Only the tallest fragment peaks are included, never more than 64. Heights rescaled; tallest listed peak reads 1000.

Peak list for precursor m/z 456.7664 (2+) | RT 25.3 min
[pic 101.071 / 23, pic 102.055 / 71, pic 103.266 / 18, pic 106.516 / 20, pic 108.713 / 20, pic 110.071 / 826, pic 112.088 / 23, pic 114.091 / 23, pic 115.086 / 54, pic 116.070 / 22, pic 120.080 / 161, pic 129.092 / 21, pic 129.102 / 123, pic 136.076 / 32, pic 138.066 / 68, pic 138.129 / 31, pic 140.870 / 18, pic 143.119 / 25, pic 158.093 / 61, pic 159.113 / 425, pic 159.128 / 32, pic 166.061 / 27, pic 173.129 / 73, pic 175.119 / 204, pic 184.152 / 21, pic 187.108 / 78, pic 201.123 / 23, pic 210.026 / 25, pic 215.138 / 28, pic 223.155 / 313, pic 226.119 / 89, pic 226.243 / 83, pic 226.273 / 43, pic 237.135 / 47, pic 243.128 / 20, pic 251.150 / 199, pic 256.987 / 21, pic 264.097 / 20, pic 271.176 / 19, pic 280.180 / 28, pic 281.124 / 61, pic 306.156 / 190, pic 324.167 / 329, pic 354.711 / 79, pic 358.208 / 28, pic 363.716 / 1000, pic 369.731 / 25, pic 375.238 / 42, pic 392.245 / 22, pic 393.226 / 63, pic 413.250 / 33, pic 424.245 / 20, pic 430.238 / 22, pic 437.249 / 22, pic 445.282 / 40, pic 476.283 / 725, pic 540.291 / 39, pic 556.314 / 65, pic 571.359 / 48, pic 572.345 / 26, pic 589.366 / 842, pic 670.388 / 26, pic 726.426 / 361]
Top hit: SVHITSLR (firm, 99%)
Modifications: none
Calculated monoisotopic mass: 911.5189 Da
Precursor error: -0.7 ppm
Backbone bonds with an ion: 6 of 7
Measured neutral mass: 911.518 Da
Termini: one end was not made by the enzyme
Fragment matches: 175.12 is y1+, 375.24 is y3+, 476.28 is y4+, 589.37 is y5+, 726.43 is y6+, 363.72 is y6++, 413.25 is y7++, 187.11 is b2+, 324.17 is b3+, 437.25 is b4+, 158.09 is y1-NH3+, 271.18 is y2-NH3+, 358.21 is y3-NH3+, 571.36 is y5-H2O+, 572.35 is y5-NH3+, 354.71 is y6-H2O++, 306.16 is b3-H2O+, 159.11 is a2+, 173.13 is SL-CO internal, 201.12 is SL internal, 215.14 is IT internal, 223.16 is HI-CO internal, 237.14 is VH internal, 251.15 is HI internal, 110.07 is immonium H, 112.09 is immonium R-NH3

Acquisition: Protease: trypsin. Spectra from Orbitrap Exploris 480.